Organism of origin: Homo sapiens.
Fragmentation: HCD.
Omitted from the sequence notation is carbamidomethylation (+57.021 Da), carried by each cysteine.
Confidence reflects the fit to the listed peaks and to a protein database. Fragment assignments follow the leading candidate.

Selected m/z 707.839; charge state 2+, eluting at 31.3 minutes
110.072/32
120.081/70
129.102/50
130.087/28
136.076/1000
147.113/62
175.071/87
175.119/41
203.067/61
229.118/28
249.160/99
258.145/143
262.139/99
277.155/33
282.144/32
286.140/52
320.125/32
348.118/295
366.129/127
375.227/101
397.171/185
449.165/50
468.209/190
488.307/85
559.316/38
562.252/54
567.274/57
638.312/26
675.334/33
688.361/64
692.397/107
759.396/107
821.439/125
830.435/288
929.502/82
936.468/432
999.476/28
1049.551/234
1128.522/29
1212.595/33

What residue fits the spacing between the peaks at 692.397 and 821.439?
Measured gap 129.042 versus residue mass 129.043: a match to glutamate (E).

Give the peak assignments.
y1 (147.113), y2 (262.139), y3 (375.227), y4 (488.307), y6 (692.397), y7 (821.439), y8 (936.468), y9 (1049.551), b2 (203.067), b3 (366.129), y1-H2O (129.102), y1-NH3 (130.087), b3-H2O (348.118), a2 (175.071), internal LD (229.118), internal YL-CO (249.160), internal YL (277.155), internal DEGF (449.165), immonium F (120.081), immonium Y (136.076)

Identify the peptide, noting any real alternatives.
  DSYLDEGFLLDK, high, 99%